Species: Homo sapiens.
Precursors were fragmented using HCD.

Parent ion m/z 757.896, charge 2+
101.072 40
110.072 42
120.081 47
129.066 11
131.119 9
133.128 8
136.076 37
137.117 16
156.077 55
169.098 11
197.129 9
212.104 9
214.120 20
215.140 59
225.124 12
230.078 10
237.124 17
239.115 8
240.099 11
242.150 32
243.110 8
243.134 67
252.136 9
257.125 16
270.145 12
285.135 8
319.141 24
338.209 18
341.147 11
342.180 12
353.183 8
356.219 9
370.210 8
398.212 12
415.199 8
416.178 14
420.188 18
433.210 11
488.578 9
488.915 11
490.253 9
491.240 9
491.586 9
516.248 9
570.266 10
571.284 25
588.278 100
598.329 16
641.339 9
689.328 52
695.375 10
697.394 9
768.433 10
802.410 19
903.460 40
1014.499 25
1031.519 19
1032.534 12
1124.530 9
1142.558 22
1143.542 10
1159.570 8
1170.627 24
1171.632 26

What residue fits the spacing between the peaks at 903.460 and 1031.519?
The gap is 128.059, which matches glutamine (Q), residue mass 128.059.

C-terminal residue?
The residue is histidine (H).

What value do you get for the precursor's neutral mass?
Neutral mass = 2 × (m/z − 1.00728) = 1513.777 Da.

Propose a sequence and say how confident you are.
- ELIQQTITPATYH	very strong

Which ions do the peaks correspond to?
* 156.08 = y1+
* 319.14 = y2+
* 420.19 = y3+
* 588.28 = y5+
* 689.33 = y6+
* 802.41 = y7+
* 903.46 = y8+
* 1031.52 = y9+
* 1159.57 = y10+
* 243.13 = b2+
* 356.22 = b3+
* 570.27 = y5-H2O+
* 1014.50 = y9-NH3+
* 1142.56 = y10-NH3+
* 571.28 = y10-H2O++
* 225.12 = b2-H2O+
* 338.21 = b3-H2O+
* 695.38 = b6-H2O+
* 215.14 = a2+
* 169.10 = internal PA
* 242.15 = internal IQ
* 252.14 = internal TPA-H2O
* 257.13 = internal QQ
* 270.15 = internal TPA
* 370.21 = internal IQQ
* 433.21 = internal PATY
* 101.07 = immonium Q
* 110.07 = immonium H
* 136.08 = immonium Y